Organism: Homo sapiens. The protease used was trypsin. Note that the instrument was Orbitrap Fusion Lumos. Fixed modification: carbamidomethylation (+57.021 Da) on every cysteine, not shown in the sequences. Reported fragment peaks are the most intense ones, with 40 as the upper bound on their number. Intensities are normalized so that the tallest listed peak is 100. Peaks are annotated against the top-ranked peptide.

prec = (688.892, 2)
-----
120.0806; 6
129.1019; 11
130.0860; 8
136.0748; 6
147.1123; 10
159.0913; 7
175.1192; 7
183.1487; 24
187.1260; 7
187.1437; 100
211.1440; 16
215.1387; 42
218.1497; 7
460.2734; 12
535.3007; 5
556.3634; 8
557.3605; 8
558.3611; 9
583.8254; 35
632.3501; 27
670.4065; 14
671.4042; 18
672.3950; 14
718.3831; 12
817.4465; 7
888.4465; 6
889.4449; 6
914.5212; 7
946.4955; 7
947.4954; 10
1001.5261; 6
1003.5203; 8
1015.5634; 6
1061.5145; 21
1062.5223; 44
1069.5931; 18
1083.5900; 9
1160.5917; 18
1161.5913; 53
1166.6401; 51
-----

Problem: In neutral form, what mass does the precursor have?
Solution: First m/z − 1.00728, then × 2: 1375.769 Da.

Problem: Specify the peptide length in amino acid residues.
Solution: Its length is 13 residues.

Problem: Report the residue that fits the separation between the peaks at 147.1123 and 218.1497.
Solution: Observed difference: 71.0374. Matching residue: alanine (A). Residue mass: 71.0371.

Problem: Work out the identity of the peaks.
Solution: 129.1019 [y1-H2O], 130.0860 [y1-NH3], 147.1123 [y1], 183.1487 [a2], 211.1440 [b2], 218.1497 [y2], 535.3007 [y10^2], 558.3611 [y5], 583.8254 [y11^2], 632.3501 [y12^2], 1069.5931 [y10], 1166.6401 [y11]

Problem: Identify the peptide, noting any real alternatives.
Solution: LPPPGEDLVQLAK
How sure: 0.99

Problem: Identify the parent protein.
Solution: Intraflagellar transport protein 140 homolog (IFT140, Q96RY7), residues 159 to 171.

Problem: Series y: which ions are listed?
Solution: y1, y2, y5, y10, y11 and y12.